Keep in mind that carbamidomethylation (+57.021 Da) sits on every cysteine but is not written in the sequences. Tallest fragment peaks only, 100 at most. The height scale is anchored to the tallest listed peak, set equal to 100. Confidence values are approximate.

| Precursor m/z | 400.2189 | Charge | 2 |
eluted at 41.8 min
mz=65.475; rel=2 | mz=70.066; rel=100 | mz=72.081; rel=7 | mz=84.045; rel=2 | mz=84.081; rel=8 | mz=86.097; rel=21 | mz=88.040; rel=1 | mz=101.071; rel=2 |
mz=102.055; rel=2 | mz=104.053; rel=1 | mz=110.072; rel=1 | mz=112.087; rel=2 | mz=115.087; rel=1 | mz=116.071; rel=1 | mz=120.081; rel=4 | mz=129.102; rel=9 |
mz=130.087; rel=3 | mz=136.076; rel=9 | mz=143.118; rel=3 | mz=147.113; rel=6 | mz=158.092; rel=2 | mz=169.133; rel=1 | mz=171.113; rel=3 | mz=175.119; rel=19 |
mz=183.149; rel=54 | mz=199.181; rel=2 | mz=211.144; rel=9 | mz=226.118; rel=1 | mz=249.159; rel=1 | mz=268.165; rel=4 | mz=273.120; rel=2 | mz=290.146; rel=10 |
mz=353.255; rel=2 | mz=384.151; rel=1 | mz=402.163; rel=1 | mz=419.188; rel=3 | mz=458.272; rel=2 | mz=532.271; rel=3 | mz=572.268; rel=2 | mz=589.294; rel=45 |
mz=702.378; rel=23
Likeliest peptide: PLGLEDR
ID confidence: high
Runners-up: n/a
Modifications: none
Formula: C34H58N10O12
Theoretical neutral mass: 798.4236 Da
Bond coverage: 6 of 6
From protein: Putative lipoprotein (PBR_1095, D8E006)
Taxon: Segatella baroniae
Order not shown by the fragments: none
Annotated peaks:
immonium P	70.07
a2	183.15
y5	589.29
y6	702.38
immonium L/I	86.10
y1	175.12
y2	290.15
b2	211.14
b3	268.17
y3	419.19
internal-LG	171.11
y4	532.27
internal-LG-CO	143.12
y1-NH3	158.09
immonium E-H2O	84.05
y2-NH3	273.12
y5-NH3	572.27
immonium R-NH3	112.09
immonium E	102.06
y3-NH3	402.16
immonium D	88.04

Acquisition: Taxon: Segatella baroniae B14. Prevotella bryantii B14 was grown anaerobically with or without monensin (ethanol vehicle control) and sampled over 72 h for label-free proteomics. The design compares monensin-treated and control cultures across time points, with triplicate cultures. Experimental condition: strain: B14; material: cells; medium: M2-B. The protease used was trypsin. Acquired on Q Exactive HF with HCD.